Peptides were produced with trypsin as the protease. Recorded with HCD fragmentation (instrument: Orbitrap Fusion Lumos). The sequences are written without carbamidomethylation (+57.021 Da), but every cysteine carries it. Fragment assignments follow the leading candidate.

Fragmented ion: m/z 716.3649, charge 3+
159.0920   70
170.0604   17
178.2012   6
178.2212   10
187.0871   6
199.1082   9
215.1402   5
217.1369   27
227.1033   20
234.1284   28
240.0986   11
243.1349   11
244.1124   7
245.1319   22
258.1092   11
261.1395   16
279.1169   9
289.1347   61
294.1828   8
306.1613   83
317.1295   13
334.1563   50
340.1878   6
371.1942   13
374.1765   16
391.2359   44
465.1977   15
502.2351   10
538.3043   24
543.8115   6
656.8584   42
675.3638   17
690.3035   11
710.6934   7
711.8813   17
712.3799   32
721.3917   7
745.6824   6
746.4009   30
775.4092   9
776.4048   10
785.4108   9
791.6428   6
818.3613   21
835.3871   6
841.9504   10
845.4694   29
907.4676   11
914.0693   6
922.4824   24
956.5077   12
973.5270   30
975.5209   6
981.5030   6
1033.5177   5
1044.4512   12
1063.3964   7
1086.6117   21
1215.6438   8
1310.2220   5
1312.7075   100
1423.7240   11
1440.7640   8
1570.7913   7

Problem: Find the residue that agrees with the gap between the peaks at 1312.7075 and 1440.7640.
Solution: Observed difference: 128.0565. Matching residue: glutamine (Q). Residue mass: 128.0586.

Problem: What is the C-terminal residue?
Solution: Lysine (K)

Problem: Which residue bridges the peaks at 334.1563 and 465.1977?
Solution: Gap of 131.0414 observed, consistent with residue mass 131.0405 for methionine (M).

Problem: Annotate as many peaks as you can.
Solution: 294.1828 = y2, 391.2359 = y3, 538.3043 = y4, 675.3638 = y5, 746.4009 = y6, 845.4694 = y7, 973.5270 = y8, 1086.6117 = y9, 543.8115 = y9^2, 1215.6438 = y10, 1312.7075 = y11, 656.8584 = y11^2, 1440.7640 = y12, 785.4108 = y13^2, 841.9504 = y14^2, 907.4676 = y15^2, 334.1563 = b2, 465.1977 = b3, 835.3871 = b6, 261.1395 = y4-NH3^2, 956.5077 = y8-NH3, 711.8813 = y12-H2O^2, 712.3799 = y12-NH3^2, 776.4048 = y13-H2O^2, 818.3613 = b6-NH3, 1044.4512 = b8-NH3, 306.1613 = a2, 710.6934 = prec-NH3^3, 199.1082 = int. PE-CO, 215.1402 = int. LE-CO, 217.1369 = int. ML-CO, 227.1033 = int. PE, 240.0986 = int. EQ-H2O, 243.1349 = int. LE, 245.1319 = int. ML, 258.1092 = int. EQ, 279.1169 = int. FM, 340.1878 = int. PEI, 371.1942 = int. LEQ, 374.1765 = int. MLE, 502.2351 = int. MLEQ, 159.0920 = immonium W

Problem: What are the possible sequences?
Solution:
  WFMLEQPEIQVAHFPFK: 0.99